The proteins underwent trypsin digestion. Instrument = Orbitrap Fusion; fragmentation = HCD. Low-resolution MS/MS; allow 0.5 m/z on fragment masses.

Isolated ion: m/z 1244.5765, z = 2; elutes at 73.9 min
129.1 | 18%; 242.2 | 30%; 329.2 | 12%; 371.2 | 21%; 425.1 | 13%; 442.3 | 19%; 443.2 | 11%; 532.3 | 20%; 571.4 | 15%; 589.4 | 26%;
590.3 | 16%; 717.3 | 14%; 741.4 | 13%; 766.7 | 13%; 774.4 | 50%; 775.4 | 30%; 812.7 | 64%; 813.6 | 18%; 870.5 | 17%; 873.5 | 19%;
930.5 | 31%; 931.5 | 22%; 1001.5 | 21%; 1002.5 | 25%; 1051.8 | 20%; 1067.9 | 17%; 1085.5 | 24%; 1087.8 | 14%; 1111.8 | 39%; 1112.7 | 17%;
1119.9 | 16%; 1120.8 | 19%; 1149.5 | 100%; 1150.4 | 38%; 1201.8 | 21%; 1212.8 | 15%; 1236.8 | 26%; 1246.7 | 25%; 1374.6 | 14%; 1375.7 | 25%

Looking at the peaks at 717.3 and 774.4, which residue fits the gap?
A gap of 57.1 fits glycine (G), residue mass 57.0.

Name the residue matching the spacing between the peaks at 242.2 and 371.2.
They sit 129.0 apart, and that matches glutamate (E) (residue mass 129.0).

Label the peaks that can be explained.
532.3 y6 | 589.4 y7 +G | 717.3 y9 +GA | 774.4 y10 +G | 873.5 y11 +V | 930.5 y12 +G | 1374.6 y16 | 242.2 b2 +LQ | 371.2 b3 +E | 442.3 b4 +A | 741.4 b7 +LDA | 870.5 b8 +E | 129.1 y1-H2O | 571.4 y7-H2O | 425.1 b4-NH3 | 1001.5 b9 or y13 | 775.4 y10 M+1 | 931.5 y12 M+1

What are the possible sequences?
1. LQEALDAEMLEDEAGVGGAGPGGACK [99%]

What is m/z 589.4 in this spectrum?
It is y7 at m/z 589.4: the last 7 residues (GPGGACK), charge 1+.

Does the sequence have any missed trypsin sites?
None.

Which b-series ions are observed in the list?
b2, b3, b4, b7 and b8.

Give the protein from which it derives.
Heterogeneous nuclear ribonucleoprotein U-like protein 2 (Hnrnpul2, Q00PI9), residues 33 to 58 (shared; other genes: 1).